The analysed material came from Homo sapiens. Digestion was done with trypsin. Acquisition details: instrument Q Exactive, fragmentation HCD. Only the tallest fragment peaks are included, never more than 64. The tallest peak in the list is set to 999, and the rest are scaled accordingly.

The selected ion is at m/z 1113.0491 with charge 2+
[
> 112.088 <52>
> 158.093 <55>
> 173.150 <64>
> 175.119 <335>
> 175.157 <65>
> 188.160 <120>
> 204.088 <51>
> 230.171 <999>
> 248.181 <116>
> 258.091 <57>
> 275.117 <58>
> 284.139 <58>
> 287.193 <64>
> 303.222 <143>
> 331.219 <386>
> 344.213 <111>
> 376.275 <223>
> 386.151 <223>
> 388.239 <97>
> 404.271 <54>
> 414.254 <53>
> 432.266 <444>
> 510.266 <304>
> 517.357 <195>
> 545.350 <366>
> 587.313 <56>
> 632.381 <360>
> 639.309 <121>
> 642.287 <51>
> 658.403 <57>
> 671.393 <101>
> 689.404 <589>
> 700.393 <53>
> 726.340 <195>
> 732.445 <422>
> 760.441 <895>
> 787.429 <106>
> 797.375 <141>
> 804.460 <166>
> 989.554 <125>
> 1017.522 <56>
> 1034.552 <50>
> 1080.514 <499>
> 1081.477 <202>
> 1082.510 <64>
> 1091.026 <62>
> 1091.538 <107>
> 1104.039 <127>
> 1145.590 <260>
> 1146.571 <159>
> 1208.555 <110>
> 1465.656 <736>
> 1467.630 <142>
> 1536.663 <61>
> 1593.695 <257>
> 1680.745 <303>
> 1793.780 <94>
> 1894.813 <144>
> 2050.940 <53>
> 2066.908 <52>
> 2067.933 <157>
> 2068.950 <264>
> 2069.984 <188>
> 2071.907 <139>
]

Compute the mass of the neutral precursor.
It is 2224.084 Da, since (m/z − 1.00728) × 2 gives that value.

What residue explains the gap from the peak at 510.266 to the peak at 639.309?
A gap of 129.043 fits glutamate (E), residue mass 129.043.

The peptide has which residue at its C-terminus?
Residue: arginine (R).

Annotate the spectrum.
Imm-R-NH3 (112.09) | y1-NH3 (158.09) | y1 (175.12) | tag ion (230.17) | internal PC(cam) (258.09) | internal PW (284.14) | a1 (303.22) | b1 (331.22) | internal PC(cam)Q (386.15) | a2 (404.27) | b2-H2O (414.25) | b2 (432.27) | y4 (510.27) | a3 (517.36) | b3 (545.35) | b4 (632.38) | y5 (639.31) | internal PWASEA (642.29) | b5-H2O (671.39) | b5 (689.40) | y6 (726.34) | a6 (732.45) | b6 (760.44) | y7 (797.38) | b8 (1017.52) | y9 (1080.51) | precursor-H2O^2+ (1104.04) | b9 (1145.59) | y10 (1208.56) | y12 (1465.66) | y14 (1593.70) | y15 (1680.75)

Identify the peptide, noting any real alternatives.
(tmt)-TTLSGAPC(cam)QPWASEATYR
Match probability: 0.99
Other possibilities: none found

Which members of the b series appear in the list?
b1, b2, b3, b4, b5, b6, b8 and b9.

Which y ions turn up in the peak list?
y1, y4, y5, y6, y7, y9, y10, y12, y14 and y15.

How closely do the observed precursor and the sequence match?
The calculated m/z equals 1113.0466; accordingly, the error equals +2.3 ppm.

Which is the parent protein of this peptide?
Coagulation factor XII (F12, P00748), residues 231 to 248.